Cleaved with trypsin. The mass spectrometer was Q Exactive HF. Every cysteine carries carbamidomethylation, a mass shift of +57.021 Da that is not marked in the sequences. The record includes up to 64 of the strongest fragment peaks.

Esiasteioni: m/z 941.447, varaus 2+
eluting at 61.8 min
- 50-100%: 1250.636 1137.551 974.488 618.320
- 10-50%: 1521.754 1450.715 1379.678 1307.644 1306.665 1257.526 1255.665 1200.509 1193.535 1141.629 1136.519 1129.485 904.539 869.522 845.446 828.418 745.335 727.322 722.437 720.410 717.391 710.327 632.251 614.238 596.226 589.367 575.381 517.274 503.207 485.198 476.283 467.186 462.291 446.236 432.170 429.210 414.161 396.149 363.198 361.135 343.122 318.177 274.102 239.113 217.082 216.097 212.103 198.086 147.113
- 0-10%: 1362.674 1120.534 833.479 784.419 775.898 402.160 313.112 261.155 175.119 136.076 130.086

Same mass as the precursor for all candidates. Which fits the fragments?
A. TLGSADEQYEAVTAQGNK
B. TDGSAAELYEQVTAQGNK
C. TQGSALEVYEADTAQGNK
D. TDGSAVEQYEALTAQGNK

Candidate B. Matched b and y ion counts: 7 for A, 21 for B, 6 for C and 12 for D.

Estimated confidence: firm
Labelled peaks: 147.11 is y1 | 261.16 is y2 | 318.18 is y3 | 446.24 is y4 | 517.27 is y5 | 618.32 is y6 | 717.39 is y7 | 845.45 is y8 | 974.49 is y9 | 1137.55 is y10 | 1250.64 is y11 | 1379.68 is y12 | 1450.72 is y13 | 1521.75 is y14 | 217.08 is b2 | 274.10 is b3 | 361.14 is b4 | 432.17 is b5 | 503.21 is b6 | 632.25 is b7 | 745.34 is b8 | 130.09 is y1-17 | 429.21 is y4-17 | 828.42 is y8-17 | 1120.53 is y10-17 | 343.12 is b4-18 | 414.16 is b5-18 | 485.20 is b6-18 | 614.24 is b7-18 | 727.32 is b8-18 | 198.09 is internal GSA-18 | 216.10 is internal GSA | 136.08 is imm(Y)
Likely also present: HTGPGIM(+15.99)SM(+15.99)ANAGPNTNGSQFFITTIK (3+), giving 239.11 is b2 | 462.29 is y4 | 710.33 is b7 | 1141.63 is y10 | 1200.51 is b12 | 1255.67 is y11 | 1257.53 is b13